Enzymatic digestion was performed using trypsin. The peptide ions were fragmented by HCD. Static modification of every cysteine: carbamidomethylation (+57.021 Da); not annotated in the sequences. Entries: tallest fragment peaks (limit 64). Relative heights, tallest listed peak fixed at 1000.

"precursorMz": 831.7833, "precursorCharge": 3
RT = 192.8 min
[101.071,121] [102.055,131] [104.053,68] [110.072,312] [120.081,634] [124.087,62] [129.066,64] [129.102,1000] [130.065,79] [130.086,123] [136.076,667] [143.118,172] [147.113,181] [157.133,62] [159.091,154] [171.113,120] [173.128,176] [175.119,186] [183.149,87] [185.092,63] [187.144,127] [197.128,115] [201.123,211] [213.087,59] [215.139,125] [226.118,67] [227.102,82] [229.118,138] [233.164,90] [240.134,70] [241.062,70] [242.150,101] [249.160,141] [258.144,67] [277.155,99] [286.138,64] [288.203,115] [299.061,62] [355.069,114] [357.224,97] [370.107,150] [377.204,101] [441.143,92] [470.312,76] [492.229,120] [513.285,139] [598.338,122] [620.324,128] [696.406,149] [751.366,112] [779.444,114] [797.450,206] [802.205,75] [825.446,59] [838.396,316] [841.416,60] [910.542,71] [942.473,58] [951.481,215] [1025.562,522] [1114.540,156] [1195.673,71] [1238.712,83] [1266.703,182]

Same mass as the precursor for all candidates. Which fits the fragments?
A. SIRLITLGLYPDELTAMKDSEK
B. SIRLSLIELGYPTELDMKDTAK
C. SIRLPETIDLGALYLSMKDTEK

C, which is SIRLPETIDLGALYLSMKDTEK. Matches (b and y ions) = 4 for A, 4 for B and 19 for C.

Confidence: near certain
Peak labels: 101.07 (internal-GA-CO); 102.06 (imm E); 104.05 (imm M); 129.07 (internal-GA); 129.10 (y1-H2O); 130.09 (y1-NH3); 136.08 (imm Y); 143.12 (internal-LG-CO); 147.11 (y1); 171.11 (internal-LG); 173.13 (a2); 187.14 (internal-TI-CO); 197.13 (internal-TI-H2O); 201.12 (b2); 215.14 (internal-TI); 227.10 (internal-PE); 229.12 (internal-ID); 242.15 (internal-LGA); 249.16 (internal-LY-CO); 258.14 (y2-H2O); 277.16 (internal-LY); 286.14 (internal-DLG); 357.22 (b3); 377.20 (y3); 470.31 (b4); 492.23 (y4); 513.29 (b9²⁺); 598.34 (b11²⁺); 620.32 (y5); 696.41 (b6); 751.37 (y6); 779.44 (b7-H2O); 797.45 (b7); 838.40 (y7); 910.54 (b8); 951.48 (y8); 1025.56 (b9); 1114.54 (y9); 1195.67 (b11); 1238.71 (a12); 1266.70 (b12)